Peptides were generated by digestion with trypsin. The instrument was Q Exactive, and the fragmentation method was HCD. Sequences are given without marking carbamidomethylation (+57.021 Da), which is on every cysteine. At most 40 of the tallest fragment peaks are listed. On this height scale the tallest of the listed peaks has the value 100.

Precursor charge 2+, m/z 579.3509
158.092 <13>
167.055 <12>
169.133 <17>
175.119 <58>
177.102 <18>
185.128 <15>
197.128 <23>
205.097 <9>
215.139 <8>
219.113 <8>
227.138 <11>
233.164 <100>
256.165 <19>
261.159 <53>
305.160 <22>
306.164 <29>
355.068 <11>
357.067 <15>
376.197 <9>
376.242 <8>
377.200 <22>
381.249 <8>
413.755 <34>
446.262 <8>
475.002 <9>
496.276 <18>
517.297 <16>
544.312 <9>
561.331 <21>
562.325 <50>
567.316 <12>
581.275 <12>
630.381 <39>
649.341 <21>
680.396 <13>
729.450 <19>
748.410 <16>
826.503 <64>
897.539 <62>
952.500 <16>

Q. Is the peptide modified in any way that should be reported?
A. No.

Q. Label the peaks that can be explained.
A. 446.26 y4+ | 517.30 y5+ +A | 630.38 y6+ +L | 729.45 y7+ +V | 826.50 y8+ +P | 413.76 y8++ | 897.54 y9+ +A | 261.16 b2+ +FI | 233.16 a2+ | 169.13 int(PV-CO) | 185.13 int(IA) | 197.13 int(PV) | 381.25 int(IAPV) | 496.28 int(PVLAD)

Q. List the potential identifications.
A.
1) FIAPVLADIAK, probability 0.99